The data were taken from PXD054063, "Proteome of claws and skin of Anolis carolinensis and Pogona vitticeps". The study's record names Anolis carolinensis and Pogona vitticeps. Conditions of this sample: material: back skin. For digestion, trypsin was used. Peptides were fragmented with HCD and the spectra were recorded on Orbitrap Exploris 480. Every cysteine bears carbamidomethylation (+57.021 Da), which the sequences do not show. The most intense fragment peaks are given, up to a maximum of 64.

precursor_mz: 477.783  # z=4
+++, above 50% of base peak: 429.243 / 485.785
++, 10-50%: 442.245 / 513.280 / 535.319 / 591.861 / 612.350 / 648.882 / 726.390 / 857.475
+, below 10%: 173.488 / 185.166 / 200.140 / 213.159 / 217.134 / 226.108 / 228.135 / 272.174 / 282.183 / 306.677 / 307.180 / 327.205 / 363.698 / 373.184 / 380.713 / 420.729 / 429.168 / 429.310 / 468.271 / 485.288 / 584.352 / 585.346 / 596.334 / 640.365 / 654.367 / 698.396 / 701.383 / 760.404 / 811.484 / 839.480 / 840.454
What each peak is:
y2 +PR	272.174
y4 +GR	485.288
y5(2+) +Q	307.180
y6(2+) +F	380.713
y7 +P	857.475
y7(2+)	429.243
y8(2+) +I	485.785
y9(2+) +V	535.319
y10(2+) +L	591.861
y11(2+) +N	648.882
b4	442.245
b5 +A	513.280
b6 +V	612.350
b6(2+)	306.677
b7 +N	726.390
b7(2+)	363.698
b8 +L	839.480
y4-NH3	468.271
y5-NH3	596.334
y7-NH3	840.454
y7-NH3(2+)	420.729
y11-NH3(2+)	640.365
a6	584.352
a7	698.396
a8	811.484
int. LV-CO	185.166
int. NL-CO	200.140
int. LV	213.159
int. NL	228.135
int. VNL	327.205
Top candidate: RVGEAVNLVIPFQGRPR, probability 99%
Modified residues: none
Chemical formula: C85H142N28O22
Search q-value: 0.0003
Measured neutral mass: 1907.103 Da